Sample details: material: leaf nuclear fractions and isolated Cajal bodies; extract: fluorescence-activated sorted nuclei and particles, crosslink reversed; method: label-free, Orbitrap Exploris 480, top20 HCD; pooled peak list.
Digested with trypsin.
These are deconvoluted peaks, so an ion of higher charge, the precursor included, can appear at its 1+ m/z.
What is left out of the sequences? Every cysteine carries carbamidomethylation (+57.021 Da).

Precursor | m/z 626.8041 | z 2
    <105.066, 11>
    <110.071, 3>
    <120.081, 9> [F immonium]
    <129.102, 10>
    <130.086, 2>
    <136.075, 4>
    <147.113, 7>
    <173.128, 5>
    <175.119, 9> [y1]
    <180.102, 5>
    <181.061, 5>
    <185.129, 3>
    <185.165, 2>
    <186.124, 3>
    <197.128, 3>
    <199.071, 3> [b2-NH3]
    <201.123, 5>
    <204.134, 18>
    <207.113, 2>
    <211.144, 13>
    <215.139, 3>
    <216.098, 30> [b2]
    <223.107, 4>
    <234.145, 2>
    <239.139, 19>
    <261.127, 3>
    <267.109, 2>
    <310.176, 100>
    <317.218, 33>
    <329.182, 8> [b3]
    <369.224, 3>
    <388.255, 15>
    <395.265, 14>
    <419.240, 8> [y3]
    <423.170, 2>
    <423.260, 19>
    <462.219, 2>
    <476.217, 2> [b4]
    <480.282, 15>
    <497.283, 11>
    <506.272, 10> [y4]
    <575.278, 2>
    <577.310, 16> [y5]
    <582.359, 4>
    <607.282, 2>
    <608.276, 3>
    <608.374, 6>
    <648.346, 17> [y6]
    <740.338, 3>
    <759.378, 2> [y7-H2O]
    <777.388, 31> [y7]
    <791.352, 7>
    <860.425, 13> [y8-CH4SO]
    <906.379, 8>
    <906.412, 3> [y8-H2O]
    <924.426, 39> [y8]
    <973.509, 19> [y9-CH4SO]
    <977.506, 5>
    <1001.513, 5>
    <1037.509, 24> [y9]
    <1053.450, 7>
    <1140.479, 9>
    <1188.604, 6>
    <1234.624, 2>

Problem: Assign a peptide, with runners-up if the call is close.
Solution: {"SQLM[Oxidation]EAASPFR": 0.99}

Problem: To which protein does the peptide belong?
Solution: Uncharacterized protein LOC104241896 (LOC104241896, A0A1U7Y7D0, Nicotiana sylvestris), residues 415 to 425.